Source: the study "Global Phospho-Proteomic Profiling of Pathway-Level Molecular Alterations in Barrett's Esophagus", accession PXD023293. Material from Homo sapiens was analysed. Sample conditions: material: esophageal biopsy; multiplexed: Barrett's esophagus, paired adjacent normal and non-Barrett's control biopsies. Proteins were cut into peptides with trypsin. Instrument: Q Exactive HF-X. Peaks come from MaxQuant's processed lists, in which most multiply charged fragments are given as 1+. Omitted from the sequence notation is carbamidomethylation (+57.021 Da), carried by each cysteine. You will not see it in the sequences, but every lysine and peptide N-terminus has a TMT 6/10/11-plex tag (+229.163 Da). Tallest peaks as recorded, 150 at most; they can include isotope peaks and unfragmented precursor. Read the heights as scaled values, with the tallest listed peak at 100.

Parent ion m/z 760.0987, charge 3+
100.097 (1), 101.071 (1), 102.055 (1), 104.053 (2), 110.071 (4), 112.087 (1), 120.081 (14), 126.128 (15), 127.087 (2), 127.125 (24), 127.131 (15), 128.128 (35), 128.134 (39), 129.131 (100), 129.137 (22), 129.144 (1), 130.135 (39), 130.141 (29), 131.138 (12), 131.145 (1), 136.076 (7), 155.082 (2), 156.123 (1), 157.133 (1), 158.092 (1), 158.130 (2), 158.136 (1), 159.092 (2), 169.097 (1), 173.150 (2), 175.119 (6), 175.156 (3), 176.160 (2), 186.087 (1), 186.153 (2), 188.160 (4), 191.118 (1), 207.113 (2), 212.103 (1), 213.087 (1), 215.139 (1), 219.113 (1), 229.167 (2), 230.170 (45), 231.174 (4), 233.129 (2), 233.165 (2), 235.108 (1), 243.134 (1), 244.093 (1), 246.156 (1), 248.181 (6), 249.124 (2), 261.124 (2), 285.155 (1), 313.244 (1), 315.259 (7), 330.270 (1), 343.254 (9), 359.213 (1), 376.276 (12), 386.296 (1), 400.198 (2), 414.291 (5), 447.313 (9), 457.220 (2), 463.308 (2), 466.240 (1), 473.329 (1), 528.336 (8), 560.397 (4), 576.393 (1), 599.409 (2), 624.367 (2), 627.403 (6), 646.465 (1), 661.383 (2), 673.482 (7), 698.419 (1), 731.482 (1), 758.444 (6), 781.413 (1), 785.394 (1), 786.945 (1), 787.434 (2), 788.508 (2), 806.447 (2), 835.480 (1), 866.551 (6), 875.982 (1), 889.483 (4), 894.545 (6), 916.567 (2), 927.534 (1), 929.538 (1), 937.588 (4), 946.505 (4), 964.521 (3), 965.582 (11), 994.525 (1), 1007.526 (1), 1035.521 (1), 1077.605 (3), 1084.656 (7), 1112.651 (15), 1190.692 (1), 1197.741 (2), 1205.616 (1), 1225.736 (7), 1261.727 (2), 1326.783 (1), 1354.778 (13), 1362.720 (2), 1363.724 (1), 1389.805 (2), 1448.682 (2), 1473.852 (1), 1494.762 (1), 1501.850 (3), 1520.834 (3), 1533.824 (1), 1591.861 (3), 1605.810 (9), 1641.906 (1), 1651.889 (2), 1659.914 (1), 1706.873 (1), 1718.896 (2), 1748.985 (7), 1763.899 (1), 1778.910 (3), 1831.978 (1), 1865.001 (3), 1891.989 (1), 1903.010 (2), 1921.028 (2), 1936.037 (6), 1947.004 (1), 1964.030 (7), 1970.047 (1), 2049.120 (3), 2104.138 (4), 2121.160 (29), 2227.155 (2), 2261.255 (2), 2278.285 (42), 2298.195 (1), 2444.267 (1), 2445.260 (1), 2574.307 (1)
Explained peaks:
376.276  y1 +K
447.313  y2 +A
560.397  y3 +L
673.482  y4 +L
788.508  y5 +D
916.567  y6 +Q
1389.805  y10
1520.834  y11 +M
1651.889  y12 +M
875.982  y13(2+) +V
1865.001  y14 +N
1936.037  y15 +A
343.254  b1 +L
414.291  b2 +A
528.336  b3 +N
627.403  b4 +V
758.444  b5 +M
889.483  b6 +M
946.505  b7 +G
1362.720  b10 +PYR
1605.810  b12 +QD
1718.896  b13 +L
1831.978  b14 +L
1903.010  b15 +A
315.259  a1
386.296  a2
599.409  a4
2278.285  precursor
285.155  int(ANV)
101.071  imm. Q
104.053  imm. M
112.087  imm. R-NH3
136.076  imm. Y
230.170  whole tag
126.128  reporter
127.125  reporter
127.131  reporter
128.128  reporter
128.134  reporter
129.131  reporter
129.137  reporter
129.144  reporter
130.135  reporter
130.141  reporter
131.138  reporter
131.145  reporter
231.174  whole tag M+1
1363.724  b10 M+1
Candidate: LANVMMGPYRQDLLAK
How sure: 0.99
Next best: nothing close
Molecular formula: C96[13C]8H174N24[15N]2O26S2
Theoretical neutral mass: 2277.2743 Da
Bond coverage: 13 of 15
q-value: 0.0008